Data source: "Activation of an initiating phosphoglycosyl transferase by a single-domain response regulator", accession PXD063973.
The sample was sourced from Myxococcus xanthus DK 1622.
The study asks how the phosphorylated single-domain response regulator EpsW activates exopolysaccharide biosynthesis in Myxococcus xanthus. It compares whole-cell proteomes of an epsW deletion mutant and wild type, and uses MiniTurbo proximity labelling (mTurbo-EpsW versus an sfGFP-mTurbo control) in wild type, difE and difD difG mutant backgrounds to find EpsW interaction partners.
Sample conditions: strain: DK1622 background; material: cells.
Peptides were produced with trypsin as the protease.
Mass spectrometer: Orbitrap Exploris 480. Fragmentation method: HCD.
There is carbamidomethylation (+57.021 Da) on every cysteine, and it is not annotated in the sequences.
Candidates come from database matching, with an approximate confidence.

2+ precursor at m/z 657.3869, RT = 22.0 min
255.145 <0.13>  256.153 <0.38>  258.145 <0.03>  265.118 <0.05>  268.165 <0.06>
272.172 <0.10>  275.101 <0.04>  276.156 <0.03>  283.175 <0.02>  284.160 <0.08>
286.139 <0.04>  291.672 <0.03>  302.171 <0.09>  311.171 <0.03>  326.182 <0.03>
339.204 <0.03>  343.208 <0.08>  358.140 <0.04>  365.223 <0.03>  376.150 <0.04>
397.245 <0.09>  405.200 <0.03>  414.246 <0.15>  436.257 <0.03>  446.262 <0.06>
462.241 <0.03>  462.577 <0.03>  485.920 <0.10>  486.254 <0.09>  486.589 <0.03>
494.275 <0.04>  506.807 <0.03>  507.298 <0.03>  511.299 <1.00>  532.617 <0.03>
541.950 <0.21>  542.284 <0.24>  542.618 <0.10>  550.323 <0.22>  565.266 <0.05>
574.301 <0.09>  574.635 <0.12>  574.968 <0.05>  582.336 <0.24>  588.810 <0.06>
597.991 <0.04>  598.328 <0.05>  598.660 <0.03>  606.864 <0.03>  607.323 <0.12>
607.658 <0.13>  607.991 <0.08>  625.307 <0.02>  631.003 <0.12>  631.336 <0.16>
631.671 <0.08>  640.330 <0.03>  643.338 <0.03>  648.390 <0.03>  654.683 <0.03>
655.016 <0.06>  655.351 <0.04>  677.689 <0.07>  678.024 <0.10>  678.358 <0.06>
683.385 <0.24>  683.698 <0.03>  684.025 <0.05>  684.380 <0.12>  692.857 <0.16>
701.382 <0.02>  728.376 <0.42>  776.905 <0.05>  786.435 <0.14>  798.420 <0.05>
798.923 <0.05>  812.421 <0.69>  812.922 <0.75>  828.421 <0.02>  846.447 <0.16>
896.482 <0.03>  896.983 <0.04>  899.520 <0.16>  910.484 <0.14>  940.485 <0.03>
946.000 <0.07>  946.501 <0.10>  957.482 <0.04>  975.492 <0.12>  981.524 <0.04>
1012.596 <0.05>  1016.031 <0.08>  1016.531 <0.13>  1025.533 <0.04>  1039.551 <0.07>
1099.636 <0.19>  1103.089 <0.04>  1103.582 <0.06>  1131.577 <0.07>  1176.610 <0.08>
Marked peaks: y2 +EK 276.156, y4 +GL 446.262, y7 +KPD 786.435, y8 +I 899.520, y9 +I 1012.596, y9²⁺ 506.807, y10 +S 1099.636, y10²⁺ 550.323, y11²⁺ +L 606.864, b3 +TLS 302.171, y2-H2O 258.145, y6-H2O 640.330, b3-H2O 284.160, b4-H2O 397.245, b10-NH3²⁺ 511.299, internal DGL 286.139
Potential peptides:
* TLSIIKPDGLEK [0.99]
Precursor mass error: -0.7 ppm
Matched intensity: 22%
Bond coverage: 7 of 11
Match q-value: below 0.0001
Protein match: Nucleoside diphosphate kinase (ndk, Q1D6I7)
Protein's organism: Myxococcus xanthus
Precursor neutral mass: 1312.759 Da
Likely co-fragmented peptide: RGQGPETTIVHHAAPAPVAASVGVEYTAPAAPR (5+, m/z 656.55): y2 272.172, y3 343.208, y4 414.246, y6 582.336, b6 625.307, y7 683.385, y8 846.447, b9 940.485, y9 975.492, b10 1039.551, y11 1131.577, b11 1176.610